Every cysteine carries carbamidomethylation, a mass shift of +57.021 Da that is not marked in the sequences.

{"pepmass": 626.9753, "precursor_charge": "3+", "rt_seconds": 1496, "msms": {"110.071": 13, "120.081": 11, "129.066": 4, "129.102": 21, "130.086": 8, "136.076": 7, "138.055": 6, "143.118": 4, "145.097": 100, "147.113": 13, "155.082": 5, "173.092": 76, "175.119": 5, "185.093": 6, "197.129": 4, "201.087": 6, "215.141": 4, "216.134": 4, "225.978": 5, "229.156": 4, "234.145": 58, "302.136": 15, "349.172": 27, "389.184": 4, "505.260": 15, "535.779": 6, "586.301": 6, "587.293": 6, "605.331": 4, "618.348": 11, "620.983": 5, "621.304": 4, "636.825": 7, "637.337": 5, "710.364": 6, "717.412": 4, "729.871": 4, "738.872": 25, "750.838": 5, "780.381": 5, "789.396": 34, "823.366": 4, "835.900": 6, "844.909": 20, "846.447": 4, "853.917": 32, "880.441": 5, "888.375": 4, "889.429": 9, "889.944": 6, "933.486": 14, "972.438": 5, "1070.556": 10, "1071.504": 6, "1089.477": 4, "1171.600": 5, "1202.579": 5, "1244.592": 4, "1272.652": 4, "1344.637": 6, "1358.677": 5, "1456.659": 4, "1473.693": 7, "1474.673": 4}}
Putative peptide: TAETGFTTHSEVLGVN[Deamidated]SK
Confidence: 99%
Mods: deamidation on N16
Monoisotopic mass: 1877.9007 Da
Precursor error: +1.8 ppm
Explained intensity: 79%
Residues the ladder does not order: S10-E11, G14-V15
Labelled peaks:
- Imm-H, 110.071
- Imm-F, 120.081
- y1-H2O, 129.102
- y1-NH3, 130.086
- a2, 145.097
- y1, 147.113
- b2-H2O, 155.082
- b2, 173.092
- internal-AE, 201.087
- y2-H2O, 216.134
- y2, 234.145
- b3, 302.136
- y3, 349.172
- y5, 505.260
- y10++, 535.779
- y11++, 586.301
- y6, 618.348
- prec-NH3+++, 621.304
- y12++, 636.825
- y13++, 710.364
- y7, 717.412
- y14-H2O++, 729.871
- y14++, 738.872
- y15-H2O++, 780.381
- y15++, 789.396
- y16-H2O++, 844.909
- y16++, 853.917
- y17-H2O++, 880.441
- y17++, 889.429
- y9, 933.486
- y10, 1070.556
- y11, 1171.600
- y12, 1272.652

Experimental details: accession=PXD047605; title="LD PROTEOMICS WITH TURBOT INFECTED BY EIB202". Sampled organism(s): Scophthalmus maximus. Recorded for this sample: material: liver lipid droplets; time: 48 hours post-injection; treatment: PBS injection (control). Protein cleavage by trypsin. MS2 spectra: HCD, acquired on Q Exactive HF.